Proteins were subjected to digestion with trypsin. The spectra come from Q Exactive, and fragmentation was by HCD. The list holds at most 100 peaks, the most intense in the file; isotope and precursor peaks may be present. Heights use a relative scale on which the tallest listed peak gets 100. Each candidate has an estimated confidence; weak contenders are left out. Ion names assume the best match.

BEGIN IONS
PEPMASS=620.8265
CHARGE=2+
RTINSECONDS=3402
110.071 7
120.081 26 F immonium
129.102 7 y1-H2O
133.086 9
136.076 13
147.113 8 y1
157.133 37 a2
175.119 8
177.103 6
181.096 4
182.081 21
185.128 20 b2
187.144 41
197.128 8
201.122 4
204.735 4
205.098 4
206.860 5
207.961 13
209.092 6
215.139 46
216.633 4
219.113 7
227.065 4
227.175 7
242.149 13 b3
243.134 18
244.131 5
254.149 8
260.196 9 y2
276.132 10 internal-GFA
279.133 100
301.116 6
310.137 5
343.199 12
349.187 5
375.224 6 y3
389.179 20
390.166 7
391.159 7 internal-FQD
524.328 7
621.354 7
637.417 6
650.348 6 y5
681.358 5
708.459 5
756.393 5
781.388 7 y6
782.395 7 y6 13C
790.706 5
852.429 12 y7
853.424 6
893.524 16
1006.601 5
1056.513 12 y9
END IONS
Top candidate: ALGFAMFQDIK (firm, 99%)
Modified residues: none
Molecular formula: C58H89N13O15S
Mass error: +5.0 ppm
Bonds covered: 8 of 10
Precursor neutral mass: 1239.638 Da